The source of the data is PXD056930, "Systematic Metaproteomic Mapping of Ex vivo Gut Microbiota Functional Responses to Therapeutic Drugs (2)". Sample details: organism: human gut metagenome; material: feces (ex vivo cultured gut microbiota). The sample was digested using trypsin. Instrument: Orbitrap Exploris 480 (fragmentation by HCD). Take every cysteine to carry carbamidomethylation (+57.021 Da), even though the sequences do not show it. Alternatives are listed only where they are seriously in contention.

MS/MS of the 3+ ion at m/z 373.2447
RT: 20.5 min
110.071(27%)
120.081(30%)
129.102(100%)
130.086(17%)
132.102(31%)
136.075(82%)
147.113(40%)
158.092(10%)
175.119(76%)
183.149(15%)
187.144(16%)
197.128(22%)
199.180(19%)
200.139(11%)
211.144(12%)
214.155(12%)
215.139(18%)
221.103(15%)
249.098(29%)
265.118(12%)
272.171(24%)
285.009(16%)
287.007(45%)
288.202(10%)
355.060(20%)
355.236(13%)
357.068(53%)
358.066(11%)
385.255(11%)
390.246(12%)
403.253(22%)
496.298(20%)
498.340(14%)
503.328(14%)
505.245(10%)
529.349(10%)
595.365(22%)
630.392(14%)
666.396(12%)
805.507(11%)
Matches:
  IKAPIVHALR [50%]
  LKAPIVHALR [50%]
I/L variants: identical fragment masses.
Observed mass: 1116.712 Da
Peak labels under the best match:
immonium H 110.071
y1-NH3 158.092
y1 175.119
b4-NH3++ 197.128
y2 288.202
y7++ 403.253
y4 496.298
y5 595.365
y7 805.507